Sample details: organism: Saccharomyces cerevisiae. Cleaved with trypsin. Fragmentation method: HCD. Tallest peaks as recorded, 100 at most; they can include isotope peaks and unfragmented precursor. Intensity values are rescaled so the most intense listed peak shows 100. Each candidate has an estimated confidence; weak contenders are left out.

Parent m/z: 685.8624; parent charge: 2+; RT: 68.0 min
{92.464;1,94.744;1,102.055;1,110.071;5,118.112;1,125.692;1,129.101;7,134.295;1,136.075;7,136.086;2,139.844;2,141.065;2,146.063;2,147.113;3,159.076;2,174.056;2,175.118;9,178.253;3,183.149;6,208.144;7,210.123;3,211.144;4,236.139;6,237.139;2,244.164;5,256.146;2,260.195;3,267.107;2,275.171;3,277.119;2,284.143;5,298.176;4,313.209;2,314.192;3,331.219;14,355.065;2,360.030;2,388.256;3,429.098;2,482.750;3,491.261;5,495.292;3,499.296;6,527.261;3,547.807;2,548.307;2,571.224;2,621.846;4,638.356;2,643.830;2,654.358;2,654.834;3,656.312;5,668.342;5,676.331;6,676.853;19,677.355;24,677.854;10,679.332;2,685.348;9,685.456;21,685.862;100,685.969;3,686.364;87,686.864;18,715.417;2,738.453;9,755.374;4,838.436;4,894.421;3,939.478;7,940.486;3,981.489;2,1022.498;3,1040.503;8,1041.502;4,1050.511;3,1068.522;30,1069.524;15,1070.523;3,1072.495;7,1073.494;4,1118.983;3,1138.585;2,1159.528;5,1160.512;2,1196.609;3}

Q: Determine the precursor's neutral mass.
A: It is 1369.710 Da, since (m/z − 1.00728) × 2 gives that value.

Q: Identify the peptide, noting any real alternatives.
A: EFIHEVIGDRR (very high, 98%)

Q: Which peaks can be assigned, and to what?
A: y1+ at 175.118, y2+ at 331.219, y6+ at 715.417, y8++ at 491.261, y9++ at 547.807, b2+ at 277.119, b4+ at 527.261, b5+ at 656.312, b6+ at 755.374, b9+ at 1040.503, b10+ at 1196.609, y2-H2O+ at 313.209, y2-NH3+ at 314.192, y8-NH3++ at 482.750, b9-H2O+ at 1022.498, a1+ at 102.055, parent-H2O++ at 676.853, parent-NH3++ at 677.355, parent++ at 685.862, imm. H at 110.071, y9++ isotope at 548.307, parent-NH3++ isotope at 677.854, parent++ isotope at 686.364, parent++ 2nd isotope at 686.864, b9+ isotope at 1041.502

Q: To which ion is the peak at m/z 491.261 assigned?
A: At m/z 491.261 the ion is y8++, which denotes the last 8 residues (HEVIGDRR), charge 2+.

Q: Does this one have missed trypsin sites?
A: Uncut after R10; total 1.